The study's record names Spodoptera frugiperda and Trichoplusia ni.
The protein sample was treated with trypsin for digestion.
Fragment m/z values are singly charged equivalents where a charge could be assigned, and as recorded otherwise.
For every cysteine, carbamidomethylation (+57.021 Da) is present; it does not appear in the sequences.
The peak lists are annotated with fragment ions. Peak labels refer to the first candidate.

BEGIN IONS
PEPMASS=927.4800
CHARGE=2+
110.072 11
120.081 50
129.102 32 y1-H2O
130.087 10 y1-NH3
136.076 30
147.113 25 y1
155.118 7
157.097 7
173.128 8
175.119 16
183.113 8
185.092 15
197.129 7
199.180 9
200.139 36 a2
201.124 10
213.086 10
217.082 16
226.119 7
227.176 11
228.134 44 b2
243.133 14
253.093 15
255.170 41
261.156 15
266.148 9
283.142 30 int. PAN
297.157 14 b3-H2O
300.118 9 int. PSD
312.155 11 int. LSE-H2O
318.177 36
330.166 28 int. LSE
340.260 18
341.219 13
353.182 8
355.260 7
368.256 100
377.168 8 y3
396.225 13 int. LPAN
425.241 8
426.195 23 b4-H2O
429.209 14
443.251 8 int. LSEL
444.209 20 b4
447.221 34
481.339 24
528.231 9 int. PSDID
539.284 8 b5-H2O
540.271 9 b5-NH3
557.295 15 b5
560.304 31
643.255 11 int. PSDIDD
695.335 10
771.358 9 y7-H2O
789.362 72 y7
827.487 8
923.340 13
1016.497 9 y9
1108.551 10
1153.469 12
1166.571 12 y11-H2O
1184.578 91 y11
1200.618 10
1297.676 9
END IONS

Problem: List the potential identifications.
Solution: NLSELLPANLPSDIDDK [very strong]

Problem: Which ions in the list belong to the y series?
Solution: y1, y3, y7, y9 and y11.

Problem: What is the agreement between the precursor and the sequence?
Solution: Since the calculated m/z is 927.4782, the error works out to +2.0 ppm.

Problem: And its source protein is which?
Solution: Tyrosine-protein kinase receptor (LOC118276329, A0A9R0ECC8, Spodoptera frugiperda), residues 1862 to 1878 (not unique: other genes encoding it, 2).

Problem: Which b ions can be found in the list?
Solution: b2, b4 and b5.